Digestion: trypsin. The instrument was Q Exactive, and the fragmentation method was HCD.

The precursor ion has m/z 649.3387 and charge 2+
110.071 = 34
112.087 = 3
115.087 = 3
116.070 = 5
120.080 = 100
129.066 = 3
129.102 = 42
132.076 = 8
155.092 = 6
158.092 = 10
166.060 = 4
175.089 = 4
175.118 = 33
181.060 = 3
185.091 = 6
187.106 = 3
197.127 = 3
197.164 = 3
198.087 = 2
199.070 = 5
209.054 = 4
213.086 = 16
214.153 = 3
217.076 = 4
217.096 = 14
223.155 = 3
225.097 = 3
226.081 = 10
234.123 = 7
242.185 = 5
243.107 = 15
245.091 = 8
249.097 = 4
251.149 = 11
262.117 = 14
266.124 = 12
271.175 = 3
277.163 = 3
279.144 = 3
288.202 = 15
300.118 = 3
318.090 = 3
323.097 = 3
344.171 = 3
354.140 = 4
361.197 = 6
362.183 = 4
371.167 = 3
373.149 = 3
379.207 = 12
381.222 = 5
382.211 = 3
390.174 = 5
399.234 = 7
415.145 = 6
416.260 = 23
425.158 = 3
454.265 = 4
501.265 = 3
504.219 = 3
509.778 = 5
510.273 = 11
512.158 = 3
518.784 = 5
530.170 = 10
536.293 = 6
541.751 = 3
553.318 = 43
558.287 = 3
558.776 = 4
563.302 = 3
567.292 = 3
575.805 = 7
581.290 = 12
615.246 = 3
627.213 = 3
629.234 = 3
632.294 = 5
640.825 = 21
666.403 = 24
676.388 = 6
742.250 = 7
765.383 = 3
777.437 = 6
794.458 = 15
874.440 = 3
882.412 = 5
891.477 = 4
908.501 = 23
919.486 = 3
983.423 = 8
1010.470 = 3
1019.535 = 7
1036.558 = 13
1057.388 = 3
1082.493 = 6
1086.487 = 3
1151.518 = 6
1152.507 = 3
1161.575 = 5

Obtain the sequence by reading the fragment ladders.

The precursor at m/z 649.3387, charge 2+, has a neutral mass of 1296.663 Da.

y ions, from the C-terminus, starting at water plus a proton (19.018):
y1 175.118: +156.100 = R
y2 288.202: +113.084 = L/I
y3 416.260: +128.058 = Q
y4 553.318: +137.058 = H
y5 666.403: +113.085 = L/I
y6 794.458: +128.055 = Q
y7 908.501: +114.043 = N
y8 1036.558: +128.057 = Q
What is left from the last y ion to MH+: 261.11 = maybe F + N; order not shown

The b series goes from the N-terminus, and its starting value is a proton (1.007):
b2 262.117: +261.110 = maybe F + N; order not shown
b3 390.174: +128.057 = Q
b4 504.219: +114.045 = N
b? 882.412: +378.193 = a gap of unknown composition
b? 1010.470: +128.058 = Q
Whole peptide (MH+, less water) minus the last b ion: 269.19 = maybe L/I + R; order not shown

That gives [261.110]QNQLHQLR; these steps do not settle the rest. L = Leu or Ile.

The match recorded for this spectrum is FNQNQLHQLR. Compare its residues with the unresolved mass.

261.110: FN, 261.111 by calculation
Calculated mass 1296.669 Da; observed 1296.663 Da.

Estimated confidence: high, 99%
Ions assigned: 110.071 -> immonium H | 112.087 -> immonium R-NH3 | 120.080 -> immonium F | 158.092 -> y1-NH3 | 175.118 -> y1 | 223.155 -> LH-CO internal | 234.123 -> a2 | 243.107 -> NQ internal | 245.091 -> b2-NH3 | 251.149 -> LH internal | 262.117 -> b2 | 266.124 -> HQ internal | 271.175 -> y2-NH3 | 288.202 -> y2 | 362.183 -> a3 | 371.167 -> QNQ internal | 373.149 -> b3-NH3 | 379.207 -> QLH internal | 390.174 -> b3 | 399.234 -> y3-NH3 | 416.260 -> y3 | 504.219 -> b4 | 510.273 -> y8-NH3++ | 518.784 -> y8++ | 536.293 -> y4-NH3 | 553.318 -> y4 | 567.292 -> y9-NH3++ | 575.805 -> y9++ | 615.246 -> b5-NH3 | 640.825 -> precursor-NH3++ | 666.403 -> y5 | 777.437 -> y6-NH3 | 794.458 -> y6 | 882.412 -> b7 | 891.477 -> y7-NH3 | 908.501 -> y7 | 1010.470 -> b8 | 1019.535 -> y8-NH3 | 1036.558 -> y8